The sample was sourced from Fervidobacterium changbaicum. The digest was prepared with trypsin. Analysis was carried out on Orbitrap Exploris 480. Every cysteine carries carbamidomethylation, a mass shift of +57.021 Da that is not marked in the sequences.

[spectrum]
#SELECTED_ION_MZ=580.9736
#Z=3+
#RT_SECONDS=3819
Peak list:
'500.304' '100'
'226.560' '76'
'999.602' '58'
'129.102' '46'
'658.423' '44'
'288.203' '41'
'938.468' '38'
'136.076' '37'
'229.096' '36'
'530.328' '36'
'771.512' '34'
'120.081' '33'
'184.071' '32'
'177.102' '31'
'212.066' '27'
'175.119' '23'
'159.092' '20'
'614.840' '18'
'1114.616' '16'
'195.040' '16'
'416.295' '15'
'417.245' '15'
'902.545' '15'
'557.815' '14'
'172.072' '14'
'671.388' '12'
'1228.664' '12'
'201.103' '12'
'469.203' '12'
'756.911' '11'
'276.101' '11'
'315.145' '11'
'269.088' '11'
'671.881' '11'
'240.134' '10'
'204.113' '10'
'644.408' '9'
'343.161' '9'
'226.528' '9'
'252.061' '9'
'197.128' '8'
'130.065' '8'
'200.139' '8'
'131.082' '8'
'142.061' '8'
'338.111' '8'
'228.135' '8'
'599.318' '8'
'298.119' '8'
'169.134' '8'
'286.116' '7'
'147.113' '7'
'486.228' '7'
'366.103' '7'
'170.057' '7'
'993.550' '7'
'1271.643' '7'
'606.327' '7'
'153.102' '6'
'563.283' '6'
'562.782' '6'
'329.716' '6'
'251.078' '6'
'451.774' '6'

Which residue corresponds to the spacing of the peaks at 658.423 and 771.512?
The gap amounts to 113.089; the matching residue is leucine or isoleucine (L/I) at residue mass 113.084.

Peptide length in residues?
15 amino acid residues.

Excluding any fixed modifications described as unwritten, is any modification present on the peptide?
No, there is none to report.

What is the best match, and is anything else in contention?
NNGNLNDPMIKIELR (0.99)

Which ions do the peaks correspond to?
int. NG (172.072) | y1 (175.119) | int. NL-CO (200.139) | b2-NH3 (212.066) | int. NL (228.135) | b2 (229.096) | b3-NH3 (269.088) | b3 (286.116) | y2 (288.203) | y5^2 (329.716) | int. LND (343.161) | y3 (417.245) | y7^2 (451.774) | y8^2 (500.304) | y4 (530.328) | y9^2 (557.815) | y10-NH3^2 (606.327) | y10^2 (614.840) | y5 (658.423) | y11^2 (671.388) | y13^2 (756.911) | y6 (771.512) | y7 (902.545) | y8 (999.602) | y9 (1114.616) | y10 (1228.664)